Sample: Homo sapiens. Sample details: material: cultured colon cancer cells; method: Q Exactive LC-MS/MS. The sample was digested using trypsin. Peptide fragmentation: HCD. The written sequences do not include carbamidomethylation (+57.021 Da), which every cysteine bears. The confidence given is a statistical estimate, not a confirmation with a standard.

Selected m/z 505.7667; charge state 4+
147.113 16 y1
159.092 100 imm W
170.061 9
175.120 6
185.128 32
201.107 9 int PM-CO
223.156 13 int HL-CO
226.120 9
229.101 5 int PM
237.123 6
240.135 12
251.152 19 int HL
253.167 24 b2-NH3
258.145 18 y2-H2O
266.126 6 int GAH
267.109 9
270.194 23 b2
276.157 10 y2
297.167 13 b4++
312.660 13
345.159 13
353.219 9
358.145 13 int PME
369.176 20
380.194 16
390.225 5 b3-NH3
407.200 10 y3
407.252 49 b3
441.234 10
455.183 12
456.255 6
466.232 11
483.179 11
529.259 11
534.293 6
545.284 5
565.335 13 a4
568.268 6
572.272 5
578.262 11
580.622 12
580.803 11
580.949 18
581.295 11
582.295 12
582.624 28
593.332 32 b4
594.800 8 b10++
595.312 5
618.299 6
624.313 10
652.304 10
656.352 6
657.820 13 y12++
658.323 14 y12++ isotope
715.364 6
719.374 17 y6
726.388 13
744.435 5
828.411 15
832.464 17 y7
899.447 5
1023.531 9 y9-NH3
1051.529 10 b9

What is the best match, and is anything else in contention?
- IRHWIGCGAHLSKPMEK: 0.99

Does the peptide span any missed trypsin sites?
Uncut after R2; total 1.

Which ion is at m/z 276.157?
m/z 276.157 is labelled y2, which refers to the last 2 residues (EK), charge 1+.

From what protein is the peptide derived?
Small ribosomal subunit protein bS16m (MRPS16, Q9Y3D3), residues 73 to 89.

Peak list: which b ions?
b2, b3, b4, b9 and b10.